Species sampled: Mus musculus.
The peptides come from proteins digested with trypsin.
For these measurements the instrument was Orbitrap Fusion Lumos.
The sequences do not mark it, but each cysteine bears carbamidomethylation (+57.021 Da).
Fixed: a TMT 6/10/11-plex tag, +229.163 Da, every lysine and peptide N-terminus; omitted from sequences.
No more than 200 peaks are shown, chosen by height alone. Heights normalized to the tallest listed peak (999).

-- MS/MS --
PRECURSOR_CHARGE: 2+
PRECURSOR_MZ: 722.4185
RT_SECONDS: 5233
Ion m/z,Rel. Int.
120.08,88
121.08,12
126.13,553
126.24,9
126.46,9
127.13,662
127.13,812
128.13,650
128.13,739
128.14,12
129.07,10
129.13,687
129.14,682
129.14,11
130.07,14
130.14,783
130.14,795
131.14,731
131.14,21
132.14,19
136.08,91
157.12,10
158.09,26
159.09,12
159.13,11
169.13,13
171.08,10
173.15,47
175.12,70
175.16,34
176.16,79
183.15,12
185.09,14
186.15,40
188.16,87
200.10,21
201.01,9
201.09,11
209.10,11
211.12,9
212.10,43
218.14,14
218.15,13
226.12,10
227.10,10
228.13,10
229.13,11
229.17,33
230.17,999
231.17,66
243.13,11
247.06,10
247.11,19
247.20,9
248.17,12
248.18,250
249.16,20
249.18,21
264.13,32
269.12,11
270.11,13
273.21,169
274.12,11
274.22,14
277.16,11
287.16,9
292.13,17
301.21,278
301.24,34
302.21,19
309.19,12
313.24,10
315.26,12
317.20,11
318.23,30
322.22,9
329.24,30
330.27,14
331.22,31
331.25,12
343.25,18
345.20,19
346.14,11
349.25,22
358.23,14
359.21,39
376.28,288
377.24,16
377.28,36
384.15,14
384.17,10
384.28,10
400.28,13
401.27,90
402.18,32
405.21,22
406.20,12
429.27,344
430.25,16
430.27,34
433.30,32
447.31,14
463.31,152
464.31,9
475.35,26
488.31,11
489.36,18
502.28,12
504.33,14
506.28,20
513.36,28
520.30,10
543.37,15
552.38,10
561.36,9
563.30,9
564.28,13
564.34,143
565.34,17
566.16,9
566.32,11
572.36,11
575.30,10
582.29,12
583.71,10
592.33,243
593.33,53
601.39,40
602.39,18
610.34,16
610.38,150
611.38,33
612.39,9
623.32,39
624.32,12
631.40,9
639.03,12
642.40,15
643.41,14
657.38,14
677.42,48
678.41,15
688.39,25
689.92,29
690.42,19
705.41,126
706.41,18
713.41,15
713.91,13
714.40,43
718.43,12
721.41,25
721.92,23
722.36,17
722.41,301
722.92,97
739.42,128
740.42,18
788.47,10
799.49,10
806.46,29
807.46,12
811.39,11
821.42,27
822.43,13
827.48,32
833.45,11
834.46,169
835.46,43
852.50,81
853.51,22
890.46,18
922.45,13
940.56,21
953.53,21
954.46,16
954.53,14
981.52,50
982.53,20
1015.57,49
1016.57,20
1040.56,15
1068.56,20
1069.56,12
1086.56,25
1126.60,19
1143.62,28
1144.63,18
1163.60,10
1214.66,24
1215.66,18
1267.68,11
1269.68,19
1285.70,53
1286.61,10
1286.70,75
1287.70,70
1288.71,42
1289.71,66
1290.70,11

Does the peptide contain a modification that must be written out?
None to report.

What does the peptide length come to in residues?
The peptide is 8 residues long.

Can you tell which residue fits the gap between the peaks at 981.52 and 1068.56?
Gap of 87.04 observed, consistent with residue mass 87.03 for serine (S).

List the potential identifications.
  AQYIEFSK - 99%

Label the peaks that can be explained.
120.08 is Imm-F, 121.08 is Imm-F isotope, 126.13 is reporter, 127.13 is reporter, 127.13 is reporter, 128.13 is reporter, 128.13 is reporter, 128.14 is reporter, 129.13 is reporter, 129.14 is reporter, 129.14 is reporter, 130.14 is reporter, 130.14 is reporter, 131.14 is reporter, 131.14 is reporter, 132.14 is reporter isotope, 136.08 is Imm-Y, 230.17 is whole tag, 231.17 is whole tag isotope, 243.13 is int IE, 249.16 is int YI-CO, 264.13 is int QY-CO, 273.21 is a1, 274.22 is a1 isotope, 277.16 is int YI, 292.13 is int QY, 301.21 is b1, 302.21 is b1 isotope, 376.28 is y1, 377.28 is y1 isotope, 401.27 is a2, 405.21 is int QYI, 406.20 is int YIE, 429.27 is b2, 430.27 is b2 isotope, 463.31 is y2, 464.31 is y2 isotope, 564.34 is a3, 565.34 is a3 isotope, 575.30 is b3-NH3, 592.33 is b3, 593.33 is b3 isotope, 610.38 is y3, 611.38 is y3 isotope, 677.42 is a4, 688.39 is b4-NH3, 705.41 is b4, 713.41 is p-H2O²⁺, 713.91 is p-H2O²⁺ isotope, 721.41 is y4-H2O, 722.41 is p²⁺, 722.92 is p²⁺ isotope, 739.42 is y4, 740.42 is y4 isotope, 806.46 is a5, 807.46 is a5 isotope, 834.46 is b5, 835.46 is b5 isotope, 852.50 is y5, 853.51 is y5 isotope, 953.53 is a6, 954.53 is a6 isotope, 981.52 is b6, 982.53 is b6 isotope, 1015.57 is y6, 1016.57 is y6 isotope, 1040.56 is a7, 1068.56 is b7, 1069.56 is b7 isotope, 1126.60 is y7-NH3, 1143.62 is y7, 1144.63 is y7 isotope

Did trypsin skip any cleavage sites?
No, none.